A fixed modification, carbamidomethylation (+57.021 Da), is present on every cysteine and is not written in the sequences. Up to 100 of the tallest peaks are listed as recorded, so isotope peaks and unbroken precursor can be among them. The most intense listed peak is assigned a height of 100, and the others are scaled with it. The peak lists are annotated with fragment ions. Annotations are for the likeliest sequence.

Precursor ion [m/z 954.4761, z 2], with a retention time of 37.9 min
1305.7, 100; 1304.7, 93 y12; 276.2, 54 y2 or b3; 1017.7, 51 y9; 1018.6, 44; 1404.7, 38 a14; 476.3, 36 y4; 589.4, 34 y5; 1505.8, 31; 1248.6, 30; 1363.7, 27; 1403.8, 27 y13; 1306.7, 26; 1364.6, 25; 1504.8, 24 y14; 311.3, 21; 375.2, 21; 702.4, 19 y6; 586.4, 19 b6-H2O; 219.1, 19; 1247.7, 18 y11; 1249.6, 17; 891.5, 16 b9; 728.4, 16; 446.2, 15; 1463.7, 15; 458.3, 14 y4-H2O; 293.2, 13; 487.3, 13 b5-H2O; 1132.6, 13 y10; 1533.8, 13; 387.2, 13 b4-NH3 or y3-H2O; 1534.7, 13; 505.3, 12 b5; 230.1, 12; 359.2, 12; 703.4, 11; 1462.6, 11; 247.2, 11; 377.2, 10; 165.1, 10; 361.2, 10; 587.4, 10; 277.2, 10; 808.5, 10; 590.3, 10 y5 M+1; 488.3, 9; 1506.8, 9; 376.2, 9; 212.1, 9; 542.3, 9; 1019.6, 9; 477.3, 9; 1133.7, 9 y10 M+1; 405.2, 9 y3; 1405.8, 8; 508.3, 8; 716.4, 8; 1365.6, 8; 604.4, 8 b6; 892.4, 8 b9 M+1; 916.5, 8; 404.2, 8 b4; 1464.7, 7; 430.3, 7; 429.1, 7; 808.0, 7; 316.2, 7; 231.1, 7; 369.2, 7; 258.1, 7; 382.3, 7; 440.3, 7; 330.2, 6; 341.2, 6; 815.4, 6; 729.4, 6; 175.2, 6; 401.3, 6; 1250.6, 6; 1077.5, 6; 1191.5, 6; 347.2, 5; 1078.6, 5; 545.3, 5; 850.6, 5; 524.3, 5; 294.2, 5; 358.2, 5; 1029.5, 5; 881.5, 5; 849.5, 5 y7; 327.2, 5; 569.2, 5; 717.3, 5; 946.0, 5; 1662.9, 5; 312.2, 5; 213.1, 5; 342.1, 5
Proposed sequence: GAFQTVGDDPAFIIAEEK 0.99
Formula: C86H130N20O29
Calculated mass: 1906.9313 Da
Error: +3.3 ppm
Cleavages seen: 11 of 17
From protein: Glutamyl-tRNA(Gln) amidotransferase subunit D (gatD, A9A139)

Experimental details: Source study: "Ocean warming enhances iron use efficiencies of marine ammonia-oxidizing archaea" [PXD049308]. Source species: Nitrosopumilus maritimus SCM1. Experimental condition: strain: SCM1; material: whole cells; medium: trace metal clean medium with 1 mM ammonia. Proteolytic enzyme: trypsin. The instrument in this experiment was Orbitrap Fusion. MS2 resolution: low (0.5 m/z tolerance).